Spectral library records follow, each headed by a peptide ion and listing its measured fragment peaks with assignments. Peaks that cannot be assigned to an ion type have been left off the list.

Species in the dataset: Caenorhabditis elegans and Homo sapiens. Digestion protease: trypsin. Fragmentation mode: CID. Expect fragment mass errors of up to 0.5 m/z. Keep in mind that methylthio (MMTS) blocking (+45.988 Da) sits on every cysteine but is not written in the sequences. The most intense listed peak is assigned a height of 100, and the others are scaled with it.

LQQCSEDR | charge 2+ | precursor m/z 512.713
225.12 (int. 11) <b(2)-NH3>
242.08 (int. 46) <b(2)>
290.08 (int. 7) <y(2)>
447.39 (int. 12) <y(7)-H2O++>
456.12 (int. 14) <y(7)++>
503.40 (int. 94) <precursor-H2O++>
506.25 (int. 25) <y(4)>
655.22 (int. 35) <y(5)>
765.23 (int. 5) <y(6)-H2O>
783.27 (int. 100) <y(6)>
784.28 (int. 16) <y(6) M+1>
How sure: almost certain